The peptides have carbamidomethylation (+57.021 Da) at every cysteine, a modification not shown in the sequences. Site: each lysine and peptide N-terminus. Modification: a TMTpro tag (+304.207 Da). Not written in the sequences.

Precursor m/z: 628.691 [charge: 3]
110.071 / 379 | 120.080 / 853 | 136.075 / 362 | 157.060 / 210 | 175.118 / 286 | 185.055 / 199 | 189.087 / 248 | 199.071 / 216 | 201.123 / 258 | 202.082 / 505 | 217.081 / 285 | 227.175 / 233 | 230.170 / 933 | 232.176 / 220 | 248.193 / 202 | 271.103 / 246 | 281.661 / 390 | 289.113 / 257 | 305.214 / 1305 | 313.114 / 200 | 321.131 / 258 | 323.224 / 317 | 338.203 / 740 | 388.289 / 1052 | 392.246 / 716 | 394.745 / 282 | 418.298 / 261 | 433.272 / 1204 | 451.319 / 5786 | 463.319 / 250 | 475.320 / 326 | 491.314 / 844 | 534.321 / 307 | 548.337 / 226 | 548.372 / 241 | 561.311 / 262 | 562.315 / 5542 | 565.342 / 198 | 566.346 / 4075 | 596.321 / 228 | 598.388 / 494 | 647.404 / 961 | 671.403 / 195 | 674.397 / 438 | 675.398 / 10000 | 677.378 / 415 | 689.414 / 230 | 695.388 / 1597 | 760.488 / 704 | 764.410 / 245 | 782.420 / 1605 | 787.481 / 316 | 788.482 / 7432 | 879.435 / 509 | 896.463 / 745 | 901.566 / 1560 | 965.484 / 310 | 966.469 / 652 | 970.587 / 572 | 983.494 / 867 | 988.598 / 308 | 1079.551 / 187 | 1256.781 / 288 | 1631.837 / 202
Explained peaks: b3 at 675.398 | b4 at 788.482 | y1 at 451.319 | b2 at 562.315 | y2 at 566.346 | y4 at 782.420 | y3 at 695.388 | b5 at 901.566 | whole tag at 305.214 | b1 at 433.272 | a3 at 647.404 | y6 at 983.494 | y5 at 896.463 | a4 at 760.488 | y6-NH3 at 966.469 | b6-H2O at 970.587 | y5-NH3 at 879.435 | internal SN at 202.082 | y3-H2O at 677.378 | y6-H2O at 965.484 | b6 at 988.598 | a2 at 534.321 | internal SE at 217.081 | internal LS at 201.123 | internal SNS at 289.113 | internal SE-CO at 189.087 | internal SNS-H2O at 271.103 | y4-H2O at 764.410 | internal LI at 227.175 | y2-H2O at 548.337 | internal SE-H2O at 199.071 | y7-NH3 at 1079.551
Call: QELILSNSEDK
ID confidence: 0.99
Next best: none
Mods: only the fixed ones | Theoretical neutral mass: 1883.0497 Da | Intensity explained: 80% | Protein: Coatomer subunit alpha (Copa, Q8CIE6) | Location: 261-271 | Protein's organism: Mus musculus | Observed mass: 1883.051 Da | Residues whose order the peaks leave open: none

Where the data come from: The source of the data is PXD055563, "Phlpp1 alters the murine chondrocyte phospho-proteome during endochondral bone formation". The origin of the sample is Mus musculus. Conditions of this sample: material: chondrocytes; extract: phosphopeptide enriched (Fe-NTA); fraction: 12. Cleavage enzyme: trypsin. Instrument | Orbitrap Fusion Lumos.